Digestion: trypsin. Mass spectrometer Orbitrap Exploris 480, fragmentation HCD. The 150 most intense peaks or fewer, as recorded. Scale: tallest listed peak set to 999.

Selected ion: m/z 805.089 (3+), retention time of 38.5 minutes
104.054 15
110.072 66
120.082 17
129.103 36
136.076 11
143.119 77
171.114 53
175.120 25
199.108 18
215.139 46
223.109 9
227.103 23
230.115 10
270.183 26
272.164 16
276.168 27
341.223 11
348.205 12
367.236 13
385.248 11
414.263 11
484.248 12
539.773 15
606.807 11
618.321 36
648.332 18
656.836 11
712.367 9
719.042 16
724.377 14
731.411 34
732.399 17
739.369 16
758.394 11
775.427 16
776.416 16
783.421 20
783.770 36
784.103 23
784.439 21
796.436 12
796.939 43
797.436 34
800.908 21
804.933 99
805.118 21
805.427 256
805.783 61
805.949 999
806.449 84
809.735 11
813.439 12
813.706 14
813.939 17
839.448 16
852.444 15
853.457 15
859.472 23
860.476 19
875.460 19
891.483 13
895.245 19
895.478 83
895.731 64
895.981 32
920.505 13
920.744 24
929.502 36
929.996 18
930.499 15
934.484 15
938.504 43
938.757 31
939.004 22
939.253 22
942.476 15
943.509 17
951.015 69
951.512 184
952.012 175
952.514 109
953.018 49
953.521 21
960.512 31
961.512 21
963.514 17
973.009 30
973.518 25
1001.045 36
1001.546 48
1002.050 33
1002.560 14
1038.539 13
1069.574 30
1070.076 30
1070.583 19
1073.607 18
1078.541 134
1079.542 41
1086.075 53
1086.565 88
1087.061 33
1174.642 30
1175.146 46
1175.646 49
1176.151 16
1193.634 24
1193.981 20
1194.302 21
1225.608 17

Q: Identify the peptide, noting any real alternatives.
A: {"ELPESPERISAMLTQINLDTR": "99%"}

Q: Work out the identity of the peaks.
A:
ion	m/z
imm M	104.054
y1	175.120
a2	215.139
y2	276.168
y5	618.321
y19^3	724.377
y6	731.411
y7	859.472
y7+i	860.476
y16-H2O^2	920.505
y16^2	929.502
y16^2+i	929.996
y16^2+2i	930.499
y8	960.512
y8+i	961.512
y17^2	973.009
y17^2+i	973.518
y9	1073.607
y19^2	1086.075